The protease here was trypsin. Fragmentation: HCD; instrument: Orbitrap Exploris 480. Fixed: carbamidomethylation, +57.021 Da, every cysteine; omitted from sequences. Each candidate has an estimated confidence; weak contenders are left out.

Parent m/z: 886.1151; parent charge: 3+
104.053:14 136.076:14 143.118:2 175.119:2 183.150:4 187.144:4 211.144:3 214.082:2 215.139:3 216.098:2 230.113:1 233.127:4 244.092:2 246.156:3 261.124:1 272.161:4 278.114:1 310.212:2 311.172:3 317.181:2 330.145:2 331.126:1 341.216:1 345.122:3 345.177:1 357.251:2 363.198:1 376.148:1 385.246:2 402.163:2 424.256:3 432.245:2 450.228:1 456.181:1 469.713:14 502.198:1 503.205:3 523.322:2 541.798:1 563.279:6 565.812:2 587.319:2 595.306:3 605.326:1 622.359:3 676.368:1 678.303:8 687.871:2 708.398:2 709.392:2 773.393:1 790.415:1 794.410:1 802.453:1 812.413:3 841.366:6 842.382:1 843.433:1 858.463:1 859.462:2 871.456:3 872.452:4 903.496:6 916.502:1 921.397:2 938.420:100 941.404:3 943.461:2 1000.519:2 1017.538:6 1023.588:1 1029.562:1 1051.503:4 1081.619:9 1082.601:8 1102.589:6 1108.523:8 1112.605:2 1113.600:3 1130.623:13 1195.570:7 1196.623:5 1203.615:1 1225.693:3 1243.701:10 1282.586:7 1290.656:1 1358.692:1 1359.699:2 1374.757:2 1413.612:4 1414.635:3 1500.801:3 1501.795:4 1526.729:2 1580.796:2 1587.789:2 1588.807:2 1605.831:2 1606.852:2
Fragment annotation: 175.119: y1 +R; 246.156: y2 +A; 563.279: y5 +STE; 678.303: y6 +D; 841.366: y7 +Y; 938.420: y8 +P; 469.713: y8²⁺; 1051.503: y9 +I; 1108.523: y10 +G; 1195.570: y11 +S; 1282.586: y12 +S; 1413.612: y13 +M; 1526.729: y14 +L; 215.139: b2 +TL; 272.161: b3 +G; 385.246: b4 +L; 605.326: b6 +GY; 676.368: b7 +A; 790.415: b8 +N; 903.496: b9 +I; 1017.538: b11 +GG; 1130.623: b12 +L; 1243.701: b13 +L; 1374.757: b14 +M; 1605.831: b17 +SSG; 230.113: y4-NH3²⁺; 921.397: y8-NH3; 424.256: b5-H2O; 587.319: b6-H2O; 773.393: b8-NH3; 1000.519: b11-NH3; 1112.605: b12-H2O; 1113.600: b12-NH3; 1225.693: b13-H2O; 1588.807: b17-NH3; 187.144: a2; 357.251: a4; 183.150: internal-IP-CO; 211.144: internal-IP; 233.127: internal-PY-CO; 261.124: internal-PY; 341.216: internal-LGLG; 345.177: internal-SSGI; 376.148: internal-PYD; 104.053: imm M; 136.076: imm Y
Leading candidate: TLGLGYANIGGLLMSSGIPYDSTEAR
Probability: 0.99
Modified residues: none; Calculated mass: 2655.3214 Da; Precursor mass error: +0.8 ppm; Precursor neutral mass: 2655.323 Da; Order taken from the database: T1-L2, G5-Y6, S22-E24
Another precursor seems to contribute: TNDATPIVMMGYYNPIYIYGVEK [z=3] - 216.098: b2; 331.126: b3; 402.163: b4; 432.245: y4; 595.306: y5; 708.398: y6; 812.413: b8; 871.456: y7; 943.461: b9; 1358.692: y11